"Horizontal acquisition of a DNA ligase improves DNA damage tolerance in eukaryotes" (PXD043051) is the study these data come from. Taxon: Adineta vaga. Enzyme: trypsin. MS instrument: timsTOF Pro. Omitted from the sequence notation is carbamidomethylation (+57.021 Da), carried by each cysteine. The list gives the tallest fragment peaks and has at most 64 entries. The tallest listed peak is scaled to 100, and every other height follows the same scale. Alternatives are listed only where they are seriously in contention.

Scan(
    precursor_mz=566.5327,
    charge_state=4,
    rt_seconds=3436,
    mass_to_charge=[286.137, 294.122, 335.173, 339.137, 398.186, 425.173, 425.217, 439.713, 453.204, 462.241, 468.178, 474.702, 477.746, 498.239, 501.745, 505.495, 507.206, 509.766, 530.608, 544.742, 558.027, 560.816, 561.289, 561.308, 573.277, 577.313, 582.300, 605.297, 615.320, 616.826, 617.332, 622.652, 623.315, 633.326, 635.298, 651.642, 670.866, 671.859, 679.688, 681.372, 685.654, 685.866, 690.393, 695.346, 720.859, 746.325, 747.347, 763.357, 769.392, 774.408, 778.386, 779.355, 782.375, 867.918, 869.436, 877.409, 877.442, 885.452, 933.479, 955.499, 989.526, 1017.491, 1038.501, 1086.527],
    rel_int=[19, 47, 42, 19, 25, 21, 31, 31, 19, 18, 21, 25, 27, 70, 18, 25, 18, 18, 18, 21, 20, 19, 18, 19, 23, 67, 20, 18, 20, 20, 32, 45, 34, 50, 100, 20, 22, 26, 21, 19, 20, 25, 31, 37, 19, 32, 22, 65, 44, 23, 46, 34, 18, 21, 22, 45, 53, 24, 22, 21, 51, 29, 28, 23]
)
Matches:
* NPWPNVDAHSGVLLQHYGMK - 90%
Modifications: none
Formula: C102H151N29O28S
Calculated mass: 2262.1004 Da
Share of listed intensity explained: 31%
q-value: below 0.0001
Annotated peaks: 335.173 is y_3, 398.186 is b_3, 498.239 is y_4, 616.826 is y_11++, 622.652 is y_17+++, 635.298 is y_5, 746.325 is y_6-NH3, 763.357 is y_6, 769.392 is y_14-H2O++, 778.386 is y_14++, 933.479 is y_17++, 989.526 is y_8, 1017.491 is y_18-H2O++